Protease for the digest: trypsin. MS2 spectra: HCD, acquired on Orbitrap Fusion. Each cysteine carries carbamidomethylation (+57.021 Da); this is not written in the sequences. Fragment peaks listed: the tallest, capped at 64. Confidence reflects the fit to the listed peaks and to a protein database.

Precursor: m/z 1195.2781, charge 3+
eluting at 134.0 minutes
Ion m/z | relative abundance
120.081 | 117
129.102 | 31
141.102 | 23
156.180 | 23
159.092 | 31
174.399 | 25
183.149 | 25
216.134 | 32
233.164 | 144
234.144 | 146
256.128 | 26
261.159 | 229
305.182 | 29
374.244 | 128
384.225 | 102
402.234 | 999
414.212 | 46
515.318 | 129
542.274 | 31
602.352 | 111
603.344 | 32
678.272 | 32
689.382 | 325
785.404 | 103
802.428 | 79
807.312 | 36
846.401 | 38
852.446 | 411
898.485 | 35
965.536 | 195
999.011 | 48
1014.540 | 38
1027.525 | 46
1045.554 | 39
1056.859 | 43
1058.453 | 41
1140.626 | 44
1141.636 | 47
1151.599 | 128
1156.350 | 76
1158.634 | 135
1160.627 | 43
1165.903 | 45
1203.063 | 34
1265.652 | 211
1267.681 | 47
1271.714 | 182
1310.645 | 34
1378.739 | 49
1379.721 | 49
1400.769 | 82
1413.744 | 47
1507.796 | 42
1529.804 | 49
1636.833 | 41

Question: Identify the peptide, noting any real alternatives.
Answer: LFILDEADKLLEEGSFQEQINWIYSSLPASK
Assignment confidence: confident

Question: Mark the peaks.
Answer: F immonium 120.081, y1-H2O 129.102, W immonium 159.092, y2-H2O 216.134, a2 233.164, y2 234.144, internal PAS 256.128, b2 261.159, y3 305.182, b3 374.244, y4-H2O 384.225, y4 402.234, internal INW 414.212, y5 515.318, internal QINW 542.274, b5 602.352, y7 689.382, b14-NH3++ 785.404, b7 802.428, y8 852.446, y9 965.536, b9 1045.554, b10-H2O 1140.626, b10-H2O M+1 1141.636, y10 1151.599, b10 1158.634, y11 1265.652, b11 1271.714, y12 1378.739, b12 1400.769, b13 1529.804

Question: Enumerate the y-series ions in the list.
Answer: y2, y3, y4, y5, y7, y8, y9, y10, y11 and y12.